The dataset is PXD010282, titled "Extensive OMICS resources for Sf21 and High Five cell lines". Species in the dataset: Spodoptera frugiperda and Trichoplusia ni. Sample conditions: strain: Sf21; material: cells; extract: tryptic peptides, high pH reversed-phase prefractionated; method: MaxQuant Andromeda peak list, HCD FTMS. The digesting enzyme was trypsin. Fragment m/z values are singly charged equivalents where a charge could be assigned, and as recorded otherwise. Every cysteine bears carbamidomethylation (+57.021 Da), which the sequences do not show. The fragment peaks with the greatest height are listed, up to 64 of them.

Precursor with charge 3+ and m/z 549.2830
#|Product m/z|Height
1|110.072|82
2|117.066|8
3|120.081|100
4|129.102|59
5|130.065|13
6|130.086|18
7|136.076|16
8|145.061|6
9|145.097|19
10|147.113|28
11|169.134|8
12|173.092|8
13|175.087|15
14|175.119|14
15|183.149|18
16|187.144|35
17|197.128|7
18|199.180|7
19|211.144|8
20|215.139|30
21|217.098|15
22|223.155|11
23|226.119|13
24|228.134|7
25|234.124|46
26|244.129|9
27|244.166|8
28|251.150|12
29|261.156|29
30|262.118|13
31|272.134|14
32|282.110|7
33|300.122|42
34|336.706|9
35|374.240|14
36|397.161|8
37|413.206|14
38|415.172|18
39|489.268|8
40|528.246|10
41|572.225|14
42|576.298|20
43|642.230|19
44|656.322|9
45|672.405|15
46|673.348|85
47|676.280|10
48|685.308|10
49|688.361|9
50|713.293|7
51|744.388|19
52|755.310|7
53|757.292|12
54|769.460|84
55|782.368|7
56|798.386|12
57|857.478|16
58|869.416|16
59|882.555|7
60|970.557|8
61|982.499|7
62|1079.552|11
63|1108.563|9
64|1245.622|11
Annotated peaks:
147.113 → y1
261.156 → y2
374.240 → y3
489.268 → y4
576.298 → y5
673.348 → y6
744.388 → y7
857.478 → y8
970.557 → y9
262.118 → b2
676.280 → b5
129.102 → y1-H2O
130.086 → y1-NH3
244.129 → y2-NH3
656.322 → y6-NH3
234.124 → a2
223.155 → internal HI-CO
228.134 → internal LN
251.150 → internal HI
413.206 → internal PSDL
415.172 → internal NYH
110.072 → Imm-H
120.081 → Imm-F
136.076 → Imm-Y
First choice: NFNYHILAPSDLNK - firm, 99%
Elemental formula: C75H112N20O22 | Calculated monoisotopic mass: 1644.8260 Da | Mass error: +0.7 ppm | Matched intensity: 53% | Bonds covered: 10 of 13 | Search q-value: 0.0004 | Neutral mass: 1644.827 Da | Stretches of unproven order: N1-F2, N3-H5